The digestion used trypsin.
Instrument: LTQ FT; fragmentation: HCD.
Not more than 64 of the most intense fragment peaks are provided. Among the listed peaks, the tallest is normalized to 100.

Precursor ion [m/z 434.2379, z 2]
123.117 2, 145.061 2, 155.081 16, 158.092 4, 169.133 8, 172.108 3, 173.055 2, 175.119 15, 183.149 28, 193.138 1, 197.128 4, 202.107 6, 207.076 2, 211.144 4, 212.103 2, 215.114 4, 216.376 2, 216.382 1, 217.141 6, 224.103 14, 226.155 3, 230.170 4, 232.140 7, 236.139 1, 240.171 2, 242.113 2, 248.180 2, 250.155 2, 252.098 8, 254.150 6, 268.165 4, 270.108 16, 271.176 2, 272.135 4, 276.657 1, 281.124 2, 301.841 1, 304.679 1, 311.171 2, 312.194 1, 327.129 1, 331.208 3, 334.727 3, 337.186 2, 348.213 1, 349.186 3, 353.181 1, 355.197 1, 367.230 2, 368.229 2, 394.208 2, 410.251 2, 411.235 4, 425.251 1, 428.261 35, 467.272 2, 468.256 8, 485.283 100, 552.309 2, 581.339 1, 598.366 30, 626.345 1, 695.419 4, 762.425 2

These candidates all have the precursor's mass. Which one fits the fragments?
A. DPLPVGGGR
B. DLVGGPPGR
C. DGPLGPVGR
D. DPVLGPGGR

C.

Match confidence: near certain
Identified fragments: y1 = 175.119; y2 = 232.140; y3 = 331.208; y4 = 428.261; y5 = 485.283; y6 = 598.366; y7 = 695.419; y7++ = 348.213; b2 = 173.055; b3 = 270.108; y1-NH3 = 158.092; y2-NH3 = 215.114; y4-H2O = 410.251; y4-NH3 = 411.235; y5-NH3 = 468.256; y6-NH3 = 581.339; b3-H2O = 252.098; a2 = 145.061; a3 = 242.113; GP internal = 155.081; PV-CO internal = 169.133; PL-CO internal = 183.149; PV internal = 197.128; PL internal = 211.144; GPV internal = 254.150; GPL internal = 268.165; GPVG internal = 311.171; LGPV internal = 367.230